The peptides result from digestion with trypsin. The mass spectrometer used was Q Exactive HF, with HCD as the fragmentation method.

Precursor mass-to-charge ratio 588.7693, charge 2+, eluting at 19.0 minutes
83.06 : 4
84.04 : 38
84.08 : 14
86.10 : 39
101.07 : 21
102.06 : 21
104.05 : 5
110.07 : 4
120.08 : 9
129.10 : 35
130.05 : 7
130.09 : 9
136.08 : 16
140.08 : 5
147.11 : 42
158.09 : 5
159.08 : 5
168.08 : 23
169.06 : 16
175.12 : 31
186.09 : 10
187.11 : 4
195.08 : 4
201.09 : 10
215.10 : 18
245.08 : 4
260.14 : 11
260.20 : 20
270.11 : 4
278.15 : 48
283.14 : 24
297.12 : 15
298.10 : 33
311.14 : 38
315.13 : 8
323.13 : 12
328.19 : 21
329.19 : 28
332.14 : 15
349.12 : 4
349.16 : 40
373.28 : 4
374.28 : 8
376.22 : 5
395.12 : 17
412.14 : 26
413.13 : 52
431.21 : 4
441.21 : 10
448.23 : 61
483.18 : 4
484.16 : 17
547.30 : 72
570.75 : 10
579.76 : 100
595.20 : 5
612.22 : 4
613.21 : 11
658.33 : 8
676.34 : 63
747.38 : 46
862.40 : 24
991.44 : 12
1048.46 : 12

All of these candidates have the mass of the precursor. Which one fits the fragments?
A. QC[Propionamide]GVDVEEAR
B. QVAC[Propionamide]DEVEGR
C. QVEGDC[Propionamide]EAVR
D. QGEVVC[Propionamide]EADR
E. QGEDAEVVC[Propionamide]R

E, peptide QGEDAEVVC[Propionamide]R.

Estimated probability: 0.90
Annotated peaks:
| m/z | ion |
|---|---|
| 84.04 | immonium E-18 |
| 101.07 | a1 |
| 102.06 | immonium E |
| 158.09 | a2 |
| 168.08 | b2-18 |
| 169.06 | b2-17 |
| 175.12 | y1 |
| 186.09 | b2 |
| 201.09 | int. AE |
| 245.08 | int. ED |
| 297.12 | b3-18 |
| 298.10 | b3-17 |
| 315.13 | b3 |
| 328.19 | int. EVV |
| 332.14 | y2-17 |
| 349.16 | y2 |
| 412.14 | b4-18 |
| 413.13 | b4-17 |
| 431.21 | y3-17 |
| 448.23 | y3 |
| 483.18 | b5-18 |
| 484.16 | b5-17 |
| 547.30 | y4 |
| 579.76 | p-18^2 |
| 612.22 | b6-18 |
| 613.21 | b6-17 |
| 658.33 | y5-18 |
| 676.34 | y5 |
| 747.38 | y6 |
| 862.40 | y7 |
| 991.44 | y8 |
| 1048.46 | y9 |